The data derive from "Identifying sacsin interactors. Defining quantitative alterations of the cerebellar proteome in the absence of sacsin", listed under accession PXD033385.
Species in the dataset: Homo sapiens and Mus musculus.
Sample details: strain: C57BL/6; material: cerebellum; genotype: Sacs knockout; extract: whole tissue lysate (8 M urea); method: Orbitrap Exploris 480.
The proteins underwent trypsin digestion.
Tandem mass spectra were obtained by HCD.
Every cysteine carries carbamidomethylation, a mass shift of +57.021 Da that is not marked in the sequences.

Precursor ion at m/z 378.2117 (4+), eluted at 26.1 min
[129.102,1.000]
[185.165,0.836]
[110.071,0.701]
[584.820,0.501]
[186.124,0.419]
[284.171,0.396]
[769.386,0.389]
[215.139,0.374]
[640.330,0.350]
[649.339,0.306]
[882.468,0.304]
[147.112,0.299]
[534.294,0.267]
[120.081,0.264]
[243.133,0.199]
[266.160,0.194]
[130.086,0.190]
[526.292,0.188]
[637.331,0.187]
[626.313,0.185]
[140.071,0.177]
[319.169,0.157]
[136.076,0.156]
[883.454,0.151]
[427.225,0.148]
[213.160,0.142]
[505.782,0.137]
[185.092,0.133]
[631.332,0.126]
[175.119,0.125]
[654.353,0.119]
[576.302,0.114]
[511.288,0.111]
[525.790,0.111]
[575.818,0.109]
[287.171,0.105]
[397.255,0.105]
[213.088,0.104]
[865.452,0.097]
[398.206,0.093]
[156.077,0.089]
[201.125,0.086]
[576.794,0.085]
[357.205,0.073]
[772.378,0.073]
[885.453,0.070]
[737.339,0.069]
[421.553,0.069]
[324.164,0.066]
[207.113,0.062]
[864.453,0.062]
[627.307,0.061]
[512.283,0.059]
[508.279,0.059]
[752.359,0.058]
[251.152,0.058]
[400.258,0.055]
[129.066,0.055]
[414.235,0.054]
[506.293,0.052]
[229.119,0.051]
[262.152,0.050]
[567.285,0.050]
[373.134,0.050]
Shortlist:
- VIETGKIDQEIHK [firm, 99%]
Molecular formula: C66H112N18O22 | Share of listed intensity explained: 74% | Cleavages seen: 11 of 12
Ion assignments: y1-H2O = 129.102, a2 = 185.165, Imm-H = 110.071, y10^2+ = 584.820, int GK = 186.124, y2 = 284.171, y6 = 769.386, int IE-CO = 215.139, y11-H2O^2+ = 640.330, y11^2+ = 649.339, y7 = 882.468, y1 = 147.112, y9^2+ = 534.294, int IE = 243.133, y2-H2O = 266.160, y1-NH3 = 130.086, y4 = 526.292, y5-NH3 = 637.331, y5-NH3^2+ = 319.169, b2 = 213.160, y8^2+ = 505.782, y5 = 654.353, y10-NH3^2+ = 576.302, y10-H2O^2+ = 575.818, int TGK = 287.171, y3 = 397.255, int ID-CO = 201.125, y7-H2O = 864.453, y6-NH3 = 752.359, int IH = 251.152, int TGKI = 400.258, int GKID = 414.235, int ID = 229.119, int DQE = 373.134